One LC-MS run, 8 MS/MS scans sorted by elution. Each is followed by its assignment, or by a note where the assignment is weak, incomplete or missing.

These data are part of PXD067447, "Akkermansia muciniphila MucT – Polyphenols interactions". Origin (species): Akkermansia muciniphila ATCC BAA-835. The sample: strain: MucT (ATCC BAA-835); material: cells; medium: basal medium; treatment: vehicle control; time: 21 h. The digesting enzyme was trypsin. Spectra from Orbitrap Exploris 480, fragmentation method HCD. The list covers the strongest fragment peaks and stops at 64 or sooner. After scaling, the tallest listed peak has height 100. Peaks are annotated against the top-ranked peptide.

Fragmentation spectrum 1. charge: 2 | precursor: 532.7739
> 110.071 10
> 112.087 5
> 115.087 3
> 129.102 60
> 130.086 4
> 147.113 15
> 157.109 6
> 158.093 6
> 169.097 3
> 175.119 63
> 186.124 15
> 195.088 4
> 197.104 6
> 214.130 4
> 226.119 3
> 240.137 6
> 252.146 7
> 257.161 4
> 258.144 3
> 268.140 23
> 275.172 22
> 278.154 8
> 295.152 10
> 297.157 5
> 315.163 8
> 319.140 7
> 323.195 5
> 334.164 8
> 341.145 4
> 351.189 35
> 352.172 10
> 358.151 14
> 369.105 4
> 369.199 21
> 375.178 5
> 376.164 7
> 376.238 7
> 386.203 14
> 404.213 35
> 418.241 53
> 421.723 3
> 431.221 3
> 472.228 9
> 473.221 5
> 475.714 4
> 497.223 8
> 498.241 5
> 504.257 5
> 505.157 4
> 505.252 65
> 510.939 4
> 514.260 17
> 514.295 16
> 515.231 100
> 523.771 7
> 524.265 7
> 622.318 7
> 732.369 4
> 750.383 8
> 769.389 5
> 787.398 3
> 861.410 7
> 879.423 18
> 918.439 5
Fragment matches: y1-H2O (129.102); y1-NH3 (130.086); y1 (147.113); b2-NH3 (169.097); b2 (186.124); y2 (278.154); b3-H2O (297.157); b3 (315.163); y8 2+ (504.257); p-H2O 2+ (523.771); p-NH3 2+ (524.265); y5 (622.318); y6-H2O (732.369); y6 (750.383); b7-H2O (769.389); b7 (787.398); y7-H2O (861.410); y7 (879.423); b8 (918.439)
Candidate: GKEQSKEMK
Confidence: 99%
From protein: Thioredoxin domain (Amuc_0147, B2ULU7)
Neutral mass: 1063.533 Da
Order not fixed by the main ion series: S5-E7

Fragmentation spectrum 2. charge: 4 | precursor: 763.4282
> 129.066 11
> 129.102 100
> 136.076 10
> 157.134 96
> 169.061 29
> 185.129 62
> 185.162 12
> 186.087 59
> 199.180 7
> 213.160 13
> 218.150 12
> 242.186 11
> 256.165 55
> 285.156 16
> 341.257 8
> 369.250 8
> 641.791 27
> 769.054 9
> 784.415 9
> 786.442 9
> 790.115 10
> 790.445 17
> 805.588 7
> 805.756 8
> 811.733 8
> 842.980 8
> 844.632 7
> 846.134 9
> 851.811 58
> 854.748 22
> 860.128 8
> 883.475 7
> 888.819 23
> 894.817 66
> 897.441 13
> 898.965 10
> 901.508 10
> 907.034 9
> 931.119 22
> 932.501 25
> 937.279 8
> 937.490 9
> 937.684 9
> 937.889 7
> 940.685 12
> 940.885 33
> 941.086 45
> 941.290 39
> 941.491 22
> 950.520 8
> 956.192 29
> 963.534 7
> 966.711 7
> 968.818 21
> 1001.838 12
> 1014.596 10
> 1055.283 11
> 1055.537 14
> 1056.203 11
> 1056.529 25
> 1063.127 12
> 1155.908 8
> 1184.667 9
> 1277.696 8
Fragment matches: y1-H2O (129.102); a2 (157.134); b2 (185.129); y2 (218.150); b3 (256.165); a4 (341.257); b4 (369.250); y15 2+ (786.442); y22 3+ (790.115); y22 3+ M+1 (790.445); y16 2+ (842.980); y24 3+ (851.811); y25 3+ (894.817); y8 (901.508); y17 2+ (907.034); y26 3+ (932.501); y27 3+ (956.192); y9 (1014.596); y20 2+ (1063.127); y22 2+ (1184.667)
Candidate: AIAIEGQNEAQIKIAESAAKLQVKQAEAK
Confidence: 90%
From protein: Band 7 protein (Amuc_0578, B2UPD8)
Neutral mass: 3049.684 Da
Order not fixed by the main ion series: A1-I2, G6-Q7, N8-E9, A10-I12, A15-K20, Q22-E27, A28-K29

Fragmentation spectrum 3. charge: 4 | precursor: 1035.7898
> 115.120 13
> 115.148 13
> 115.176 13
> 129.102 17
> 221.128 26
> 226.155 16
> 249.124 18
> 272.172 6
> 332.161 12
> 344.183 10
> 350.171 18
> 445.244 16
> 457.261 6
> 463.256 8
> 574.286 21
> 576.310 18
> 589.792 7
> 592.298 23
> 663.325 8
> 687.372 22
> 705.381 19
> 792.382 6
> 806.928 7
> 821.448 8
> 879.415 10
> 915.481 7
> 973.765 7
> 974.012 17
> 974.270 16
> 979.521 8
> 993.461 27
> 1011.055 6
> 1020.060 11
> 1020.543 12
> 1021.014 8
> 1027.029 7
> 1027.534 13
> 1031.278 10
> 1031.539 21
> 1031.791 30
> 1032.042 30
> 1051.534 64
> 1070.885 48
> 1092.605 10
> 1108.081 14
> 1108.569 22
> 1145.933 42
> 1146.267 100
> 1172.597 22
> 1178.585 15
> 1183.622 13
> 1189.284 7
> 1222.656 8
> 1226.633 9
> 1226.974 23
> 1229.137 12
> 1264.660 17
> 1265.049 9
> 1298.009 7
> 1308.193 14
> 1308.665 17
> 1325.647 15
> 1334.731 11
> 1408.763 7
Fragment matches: a2 (221.128); PK internal (226.155); b2 (249.124); b3-H2O (332.161); TLE internal (344.183); b3 (350.171); b4-H2O (445.244); b8-NH3 2+ (457.261); b4 (463.256); b5-H2O (574.286); y5 (576.310); y11 2+ (589.792); b5 (592.298); y12 2+ (663.325); b6-H2O (687.372); b6 (705.381); y7 (792.382); b15 2+ (806.928); y8 (879.415); y36 4+ (973.765); y36 4+ M+1 (974.012); y36 4+ M+2 (974.270); y9 (993.461); b19-H2O 2+ (1011.055); b19 2+ (1020.060); p-H2O 4+ (1031.278); p-NH3 4+ (1031.539); p-NH3 4+ M+1 (1031.791); p-NH3 4+ M+2 (1032.042); y19 2+ (1051.534); y30 3+ (1070.885); y20 2+ (1108.081); y32 3+ (1145.933); y32 3+ M+1 (1146.267); y21 2+ (1172.597); y11 (1178.585); y33 3+ (1183.622); y34 3+ (1226.633); y34 3+ M+1 (1226.974); y22 2+ (1229.137); y23 2+ (1264.660); y36 3+ (1298.009); y24 2+ (1308.193); y12 (1325.647)
Candidate: TFTLELPKPPSGEKSAIELPSKSTYIFGKNSTDSNISR
Confidence: 90%
From protein: Uncharacterized protein (Amuc_0174, B2ULX4)
Neutral mass: 4139.130 Da
Order not fixed by the main ion series: T1-F2, P7-K8, P9-K14, P20-I26, G28-K29, T32-D33, S34-R38

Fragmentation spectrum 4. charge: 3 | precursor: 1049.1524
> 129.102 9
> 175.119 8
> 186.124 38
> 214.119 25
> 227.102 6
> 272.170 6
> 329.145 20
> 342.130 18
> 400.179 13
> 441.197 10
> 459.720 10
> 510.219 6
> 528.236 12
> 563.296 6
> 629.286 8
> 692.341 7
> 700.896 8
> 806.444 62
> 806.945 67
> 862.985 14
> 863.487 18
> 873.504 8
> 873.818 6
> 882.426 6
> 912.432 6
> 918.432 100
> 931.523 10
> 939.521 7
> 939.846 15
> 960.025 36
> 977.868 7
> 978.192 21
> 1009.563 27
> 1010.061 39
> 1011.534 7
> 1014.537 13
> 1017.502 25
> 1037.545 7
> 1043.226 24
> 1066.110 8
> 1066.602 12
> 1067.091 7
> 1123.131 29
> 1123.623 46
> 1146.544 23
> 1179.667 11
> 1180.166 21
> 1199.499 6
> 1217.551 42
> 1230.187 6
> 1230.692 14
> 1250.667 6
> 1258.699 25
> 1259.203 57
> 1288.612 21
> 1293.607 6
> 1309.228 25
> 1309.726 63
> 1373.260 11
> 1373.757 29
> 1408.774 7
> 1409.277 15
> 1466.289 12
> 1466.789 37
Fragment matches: y1 (175.119); y2 (272.170); y8 2+ (459.720); y5 (563.296); y6 (692.341); y8 (918.432); y9 (1017.502); y10 (1146.544); b10-H2O (1199.499); y12 (1288.612)
Candidate: MKNYYDDSSLPEDVSLAAEVPEEYGAPR
Confidence: 90%
From protein: Uncharacterized protein (Amuc_2141, B2UPS1)
Neutral mass: 3144.435 Da
Order not fixed by the main ion series: M1-L16, P21-E22, Y24-A26

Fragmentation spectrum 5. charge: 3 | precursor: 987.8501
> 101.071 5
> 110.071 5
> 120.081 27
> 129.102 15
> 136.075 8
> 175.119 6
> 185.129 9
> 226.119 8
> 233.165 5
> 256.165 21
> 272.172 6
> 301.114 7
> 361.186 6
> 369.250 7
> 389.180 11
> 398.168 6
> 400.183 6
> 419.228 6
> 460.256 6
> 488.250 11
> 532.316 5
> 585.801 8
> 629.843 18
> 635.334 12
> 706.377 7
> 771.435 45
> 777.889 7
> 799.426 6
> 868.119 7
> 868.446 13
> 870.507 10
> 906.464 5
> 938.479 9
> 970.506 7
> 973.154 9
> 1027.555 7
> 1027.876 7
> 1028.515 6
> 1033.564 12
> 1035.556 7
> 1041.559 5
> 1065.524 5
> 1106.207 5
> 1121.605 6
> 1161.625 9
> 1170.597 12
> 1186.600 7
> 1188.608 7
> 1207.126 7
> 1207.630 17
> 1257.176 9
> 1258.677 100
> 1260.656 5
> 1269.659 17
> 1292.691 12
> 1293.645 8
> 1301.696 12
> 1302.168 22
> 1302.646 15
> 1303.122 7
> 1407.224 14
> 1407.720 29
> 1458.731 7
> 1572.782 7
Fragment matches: Q immonium (101.071); H immonium (110.071); F immonium (120.081); Y immonium (136.075); y1 (175.119); QP internal (226.119); a2 (233.165); PGAY internal (389.180); PGAYV internal (488.250); b10 2+ (585.801); y12 2+ (629.843); b11 2+ (635.334); y7 (771.435); y8 (870.507); b8 (970.506); y9 (1033.564); b9 (1041.559); y11 (1161.625); b10 (1170.597); y12 (1258.677); b11 (1269.659); b14-H2O (1572.782)
Candidate: FLTQPFHVAEVFSSIPGAYVPVAETVR
Confidence: 90%
From protein: ATP synthase subunit beta (atpD, B2UNX4)
Neutral mass: 2960.528 Da
Order not fixed by the main ion series: F1-V8, F12-I15, G17-A18, P21-V26

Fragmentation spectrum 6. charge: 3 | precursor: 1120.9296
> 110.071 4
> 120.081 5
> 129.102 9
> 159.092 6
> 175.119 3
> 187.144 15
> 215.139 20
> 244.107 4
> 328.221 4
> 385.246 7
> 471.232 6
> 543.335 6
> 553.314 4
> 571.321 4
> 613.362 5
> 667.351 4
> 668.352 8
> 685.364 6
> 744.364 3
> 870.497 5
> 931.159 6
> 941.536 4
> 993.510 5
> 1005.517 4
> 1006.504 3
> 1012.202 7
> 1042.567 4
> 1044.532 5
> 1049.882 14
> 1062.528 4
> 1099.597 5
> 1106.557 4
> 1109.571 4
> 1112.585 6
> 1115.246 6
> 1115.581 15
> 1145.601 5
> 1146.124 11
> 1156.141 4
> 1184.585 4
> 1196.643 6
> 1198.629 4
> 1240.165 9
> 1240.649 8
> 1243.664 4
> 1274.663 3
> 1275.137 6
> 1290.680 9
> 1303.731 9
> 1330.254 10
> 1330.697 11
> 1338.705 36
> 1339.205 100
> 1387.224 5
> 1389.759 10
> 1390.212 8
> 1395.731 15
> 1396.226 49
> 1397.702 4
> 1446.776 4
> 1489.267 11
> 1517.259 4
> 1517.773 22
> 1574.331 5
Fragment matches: H immonium (110.071); F immonium (120.081); y1-H2O (129.102); W immonium (159.092); a2 (187.144); b2 (215.139); b3 (328.221); b4 (385.246); LGWN internal (471.232); b5-H2O (553.314); b5 (571.321); b6-H2O (667.351); b6-NH3 (668.352); b6 (685.364); p-NH3 3+ (1115.246); p-NH3 3+ M+1 (1115.581); y18 2+ (1145.601); y22 2+ (1338.705); y22 2+ M+1 (1339.205); y23-NH3 2+ (1387.224); y23 2+ (1395.731); y23 2+ M+1 (1396.226); y25 2+ (1517.259)
Candidate: TLLGWNPTSTPFEELVRIMVRHDMKYVK
Confidence: 60%
Neutral mass: 3359.767 Da

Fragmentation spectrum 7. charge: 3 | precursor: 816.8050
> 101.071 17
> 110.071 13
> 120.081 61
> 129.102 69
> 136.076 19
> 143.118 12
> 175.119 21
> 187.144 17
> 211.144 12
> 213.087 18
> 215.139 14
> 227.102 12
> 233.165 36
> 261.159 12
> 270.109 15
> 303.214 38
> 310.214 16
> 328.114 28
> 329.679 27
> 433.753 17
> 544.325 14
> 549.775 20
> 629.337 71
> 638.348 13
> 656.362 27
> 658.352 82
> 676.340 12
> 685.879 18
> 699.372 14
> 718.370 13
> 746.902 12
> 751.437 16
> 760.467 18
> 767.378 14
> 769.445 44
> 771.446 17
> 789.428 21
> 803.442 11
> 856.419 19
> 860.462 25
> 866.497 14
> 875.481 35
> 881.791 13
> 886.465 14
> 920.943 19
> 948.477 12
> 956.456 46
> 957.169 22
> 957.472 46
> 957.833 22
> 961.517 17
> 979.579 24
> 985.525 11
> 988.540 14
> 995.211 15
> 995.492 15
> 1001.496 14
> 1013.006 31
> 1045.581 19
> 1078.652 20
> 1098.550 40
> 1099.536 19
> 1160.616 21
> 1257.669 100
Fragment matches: Q immonium (101.071); y1-H2O (129.102); a2 (187.144); b2 (215.139); PDG internal (270.109); PLV internal (310.214); y12 2+ (629.337); b6-H2O (638.348); b6 (656.362); y13 2+ (685.879); b7-H2O (751.437); b7 (769.445); b8 (866.497); y8 (875.481); b9 (979.579); y10 (1045.581); b10 (1078.652); y11 (1160.616); y12 (1257.669)
Candidate: TLQALELPLVLPDGIDTATVLQK
Confidence: 99%
From protein: 3-dehydroquinate synthase (aroB, B2URF8)
Neutral mass: 2447.393 Da
Order not fixed by the main ion series: T1-L2, Q3-E6, G14-I15, D16-K23

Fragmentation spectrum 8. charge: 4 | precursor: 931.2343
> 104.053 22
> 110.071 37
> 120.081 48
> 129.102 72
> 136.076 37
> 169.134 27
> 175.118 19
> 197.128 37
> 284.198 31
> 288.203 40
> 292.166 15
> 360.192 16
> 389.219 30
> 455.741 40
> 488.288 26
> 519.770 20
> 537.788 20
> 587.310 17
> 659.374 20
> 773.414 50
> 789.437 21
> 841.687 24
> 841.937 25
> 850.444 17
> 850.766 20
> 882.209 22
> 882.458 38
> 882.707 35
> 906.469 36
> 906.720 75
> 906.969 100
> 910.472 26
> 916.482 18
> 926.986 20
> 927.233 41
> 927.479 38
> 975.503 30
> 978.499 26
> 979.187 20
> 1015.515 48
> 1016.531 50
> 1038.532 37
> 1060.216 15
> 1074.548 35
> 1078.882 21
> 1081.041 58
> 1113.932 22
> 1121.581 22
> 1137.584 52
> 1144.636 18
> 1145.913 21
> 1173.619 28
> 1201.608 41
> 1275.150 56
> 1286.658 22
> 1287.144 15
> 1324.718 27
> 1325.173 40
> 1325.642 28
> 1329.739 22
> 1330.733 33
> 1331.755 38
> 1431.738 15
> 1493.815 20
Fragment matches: M immonium (104.053); H immonium (110.071); F immonium (120.081); Y immonium (136.076); a2 (169.134); y1 (175.118); b2 (197.128); y2 (288.203); YK internal (292.166); b3 (360.192); PYK internal (389.219); y7 2+ (455.741); b4 (488.288); y9 2+ (519.770); b10 2+ (537.788); b11 2+ (587.310); y5 (659.374); y6 (773.414); b7 (789.437); y23 3+ (850.444); y33 4+ (906.469); y33 4+ M+1 (906.720); y33 4+ M+2 (906.969); y7 (910.472); y25 3+ (916.482); p-NH3 4+ (926.986); p-NH3 4+ M+1 (927.233); p-NH3 4+ M+2 (927.479); b9 (975.503); y27 3+ (978.499); y19 2+ (1015.515); y9 (1038.532); b10 (1074.548); y30 3+ (1078.882); y20 2+ (1081.041); y31 3+ (1121.581); y21 2+ (1137.584); b11 (1173.619); y22 2+ (1201.608); y23 2+ (1275.150); y26 2+ (1431.738)
Candidate: VPYKGMLADVVFQLMGGLRSGMGYLGAHNLEELR
Confidence: 98%
From protein: Inosine-5'-monophosphate dehydrogenase (guaB, B2UQ38)
Neutral mass: 3720.908 Da
Order not fixed by the main ion series: G5-L7, G16-L25, G26-A27, L30-E32